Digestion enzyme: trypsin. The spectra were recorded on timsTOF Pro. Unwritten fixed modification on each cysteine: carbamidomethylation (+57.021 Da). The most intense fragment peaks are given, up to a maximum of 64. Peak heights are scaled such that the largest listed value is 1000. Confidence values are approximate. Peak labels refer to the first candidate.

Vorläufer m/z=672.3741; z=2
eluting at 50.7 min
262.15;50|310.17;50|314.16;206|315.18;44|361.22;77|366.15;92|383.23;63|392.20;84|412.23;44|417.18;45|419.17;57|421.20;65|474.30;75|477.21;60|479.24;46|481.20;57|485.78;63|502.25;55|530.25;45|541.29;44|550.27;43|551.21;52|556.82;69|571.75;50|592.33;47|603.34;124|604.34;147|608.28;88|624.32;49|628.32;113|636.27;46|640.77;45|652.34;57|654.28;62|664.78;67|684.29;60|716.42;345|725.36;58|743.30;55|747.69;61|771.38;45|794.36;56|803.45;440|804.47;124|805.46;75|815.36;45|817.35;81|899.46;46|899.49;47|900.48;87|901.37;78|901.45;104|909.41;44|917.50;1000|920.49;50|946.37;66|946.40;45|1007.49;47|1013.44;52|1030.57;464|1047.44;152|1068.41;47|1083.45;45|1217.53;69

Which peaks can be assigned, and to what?
- y(2), 262.15
- y(3), 361.22
- y(4), 474.30
- y(5), 603.34
- y(6), 716.42
- y(7), 803.45
- y(8), 917.50
- y(9), 1030.57
- b(5), 541.29
- b(6), 628.32
- y(8)-H2O, 899.49
- y(10)-NH3²⁺, 556.82

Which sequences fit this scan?
VDVINSIEIVSR [high]

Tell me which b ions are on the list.
b5 and b6.

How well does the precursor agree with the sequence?
The calculated m/z is 672.3801, so the error is -8.9 ppm.

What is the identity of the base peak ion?
m/z 917.50 is labelled y(8), which refers to the last 8 residues (NSIEIVSR), charge 1+.